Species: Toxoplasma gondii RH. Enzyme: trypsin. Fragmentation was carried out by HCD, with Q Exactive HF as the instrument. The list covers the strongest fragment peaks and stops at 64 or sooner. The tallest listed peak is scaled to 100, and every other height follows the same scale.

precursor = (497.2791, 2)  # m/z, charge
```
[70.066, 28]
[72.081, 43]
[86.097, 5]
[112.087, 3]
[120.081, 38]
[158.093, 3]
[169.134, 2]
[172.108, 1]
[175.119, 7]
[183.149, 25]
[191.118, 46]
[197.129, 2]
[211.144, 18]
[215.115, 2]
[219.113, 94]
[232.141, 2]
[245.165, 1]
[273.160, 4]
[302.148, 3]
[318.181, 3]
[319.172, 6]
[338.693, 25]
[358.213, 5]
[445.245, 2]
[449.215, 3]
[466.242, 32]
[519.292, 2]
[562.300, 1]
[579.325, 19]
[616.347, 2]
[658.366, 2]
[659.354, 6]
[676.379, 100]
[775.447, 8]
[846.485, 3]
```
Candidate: FAVPLFSGR - firm, 99%
Calculated mass: 992.5444 Da; Precursor error: -0.7 ppm; Explained intensity: 98%; Cleavages seen: 8 of 8; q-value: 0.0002; Residues whose order the peaks leave open: none
Fragment matches:
```
[70.066, 28] [imm. P]
[72.081, 43] [imm. V]
[86.097, 5] [imm. L/I]
[112.087, 3] [imm. R-NH3]
[120.081, 38] [imm. F]
[158.093, 3] [y1-NH3]
[169.134, 2] [int VP-CO]
[172.108, 1] [unassigned]
[175.119, 7] [y1]
[183.149, 25] [int PL-CO]
[191.118, 46] [a2]
[197.129, 2] [int VP]
[211.144, 18] [int PL]
[215.115, 2] [y2-NH3]
[219.113, 94] [b2]
[232.141, 2] [y2]
[245.165, 1] [unassigned]
[273.160, 4] [unassigned]
[302.148, 3] [y3-NH3]
[318.181, 3] [b3]
[319.172, 6] [y3]
[338.693, 25] [y6²⁺]
[358.213, 5] [int PLF]
[445.245, 2] [int PLFS]
[449.215, 3] [y4-NH3]
[466.242, 32] [y4]
[519.292, 2] [unassigned]
[562.300, 1] [y5-NH3]
[579.325, 19] [y5]
[616.347, 2] [unassigned]
[658.366, 2] [y6-H2O]
[659.354, 6] [y6-NH3]
[676.379, 100] [y6]
[775.447, 8] [y7]
[846.485, 3] [y8]
```